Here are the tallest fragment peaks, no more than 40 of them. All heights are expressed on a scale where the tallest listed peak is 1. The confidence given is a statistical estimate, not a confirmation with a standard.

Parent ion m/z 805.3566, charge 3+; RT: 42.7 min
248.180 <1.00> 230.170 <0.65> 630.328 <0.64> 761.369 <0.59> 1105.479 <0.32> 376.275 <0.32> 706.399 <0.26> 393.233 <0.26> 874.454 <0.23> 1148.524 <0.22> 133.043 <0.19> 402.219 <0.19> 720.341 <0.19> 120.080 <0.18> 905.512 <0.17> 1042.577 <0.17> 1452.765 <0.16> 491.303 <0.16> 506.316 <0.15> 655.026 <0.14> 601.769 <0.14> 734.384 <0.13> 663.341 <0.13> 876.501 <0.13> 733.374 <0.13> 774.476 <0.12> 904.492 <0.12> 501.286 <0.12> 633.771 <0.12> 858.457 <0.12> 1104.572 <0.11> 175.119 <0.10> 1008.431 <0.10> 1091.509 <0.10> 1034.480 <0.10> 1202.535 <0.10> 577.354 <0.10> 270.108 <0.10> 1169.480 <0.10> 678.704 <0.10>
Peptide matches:
- (+229.16)-GDVEMLC(+57.02)GGPPC(+57.02)QGFSGM(+15.99)NR (0.99)
Elemental formula: C95[13C]4H157N28[15N]O33S4
Share of listed intensity explained: 53%
Bond coverage: 10 of 19
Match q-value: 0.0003
From protein: DNA (cytosine-5)-methyltransferase 1 (DNMT1, P26358)
Labelled peaks: y1 175.119, y10 1169.480, y11 2+ 633.771, b2 402.219, b3 501.286, b4 630.328, b5 761.369, b6 874.454, b7 1034.480, b8 1091.509, b9 1148.524, y7-CH4SO 720.341, y9-CH4SO 1008.431, y10-CH4SO 1105.479, y11-CH4SO 1202.535, y11-CH4SO 2+ 601.769, a5 733.374, imm F 120.080, imm C(cam) 133.043, cleaved tag 230.170

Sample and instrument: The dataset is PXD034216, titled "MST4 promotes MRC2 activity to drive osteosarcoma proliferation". The sample comes from Homo sapiens. Sample conditions: strain: SaOS-2; material: osteosarcoma cells; tmt mix: MST4 overexpression and empty vector control, three replicates each. Digestion of the proteins employed trypsin. Fragmentation: HCD; instrument: Orbitrap Fusion.